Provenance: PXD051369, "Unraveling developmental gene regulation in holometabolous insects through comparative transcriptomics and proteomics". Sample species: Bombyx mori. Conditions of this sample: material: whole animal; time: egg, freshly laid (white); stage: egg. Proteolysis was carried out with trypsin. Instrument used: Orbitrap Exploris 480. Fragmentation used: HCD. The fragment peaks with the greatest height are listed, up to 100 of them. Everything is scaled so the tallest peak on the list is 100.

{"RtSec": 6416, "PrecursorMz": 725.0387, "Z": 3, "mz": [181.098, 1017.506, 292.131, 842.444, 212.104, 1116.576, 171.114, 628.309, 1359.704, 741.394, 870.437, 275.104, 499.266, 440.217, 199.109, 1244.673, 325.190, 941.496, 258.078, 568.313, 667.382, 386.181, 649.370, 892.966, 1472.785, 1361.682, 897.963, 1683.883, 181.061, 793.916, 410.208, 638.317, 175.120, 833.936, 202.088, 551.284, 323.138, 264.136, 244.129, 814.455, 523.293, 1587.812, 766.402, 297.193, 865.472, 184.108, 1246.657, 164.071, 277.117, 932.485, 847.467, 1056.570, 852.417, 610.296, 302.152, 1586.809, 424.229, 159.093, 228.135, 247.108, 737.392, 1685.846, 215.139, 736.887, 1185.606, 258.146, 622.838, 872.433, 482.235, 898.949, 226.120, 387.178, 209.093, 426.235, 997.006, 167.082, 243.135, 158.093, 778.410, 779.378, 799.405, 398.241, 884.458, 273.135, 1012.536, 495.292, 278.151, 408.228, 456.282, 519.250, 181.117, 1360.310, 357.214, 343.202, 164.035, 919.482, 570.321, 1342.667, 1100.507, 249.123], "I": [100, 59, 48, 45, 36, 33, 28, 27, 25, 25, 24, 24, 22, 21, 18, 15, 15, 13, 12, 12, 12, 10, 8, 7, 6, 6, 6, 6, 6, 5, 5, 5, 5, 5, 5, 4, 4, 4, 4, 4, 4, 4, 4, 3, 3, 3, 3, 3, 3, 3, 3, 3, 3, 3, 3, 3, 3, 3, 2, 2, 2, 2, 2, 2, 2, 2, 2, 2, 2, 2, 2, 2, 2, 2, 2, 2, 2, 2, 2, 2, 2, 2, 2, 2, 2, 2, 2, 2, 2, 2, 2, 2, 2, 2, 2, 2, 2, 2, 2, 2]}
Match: YQPTPNIDKVFEIEID(-18.01)GGR
Confidence in the match: 85%
Formula: C98H149N25O31
Precursor error: +4.2 ppm
Explained intensity: 83%
Backbone bonds with an ion: 15 of 18
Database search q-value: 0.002
Precursor neutral mass: 2172.094 Da
Fragment matches: {"181.098": "int. PT-H2O", "1017.506": "y9", "292.131": "b2", "842.444": "y15^2", "212.104": "int. PN", "1116.576": "y10", "171.114": "int. PT-CO", "628.309": "y6", "1359.704": "y12", "741.394": "y7", "870.437": "y8", "275.104": "b2-NH3", "499.266": "y5", "440.217": "int. PNID", "199.109": "int. PT", "1244.673": "y11", "325.190": "int. PNI", "941.496": "y17^2", "568.313": "int. PNIDK", "667.382": "int. PNIDKV", "386.181": "y4", "892.966": "y16^2", "1472.785": "y13", "1683.883": "y15", "793.916": "y14^2", "410.208": "int. PTPN", "638.317": "int. PTPNID", "175.120": "y1", "833.936": "y15-NH3^2", "264.136": "a2", "244.129": "int. DK", "523.293": "int. PTPNI", "184.108": "int. PN-CO", "277.117": "int. FE", "932.485": "y17-H2O^2", "610.296": "y6-H2O", "228.135": "int. NI", "215.139": "int. EI-CO", "622.838": "y11^2", "482.235": "y5-NH3", "226.120": "int. QP", "426.235": "int. TPNI", "997.006": "y18-NH3^2", "243.135": "int. EI", "158.093": "y1-NH3", "884.458": "y16-NH3^2", "456.282": "int. IDKV", "519.250": "int. FEIE", "357.214": "int. IDK", "343.202": "int. DKV", "1342.667": "y12-NH3", "249.123": "int. FE-CO"}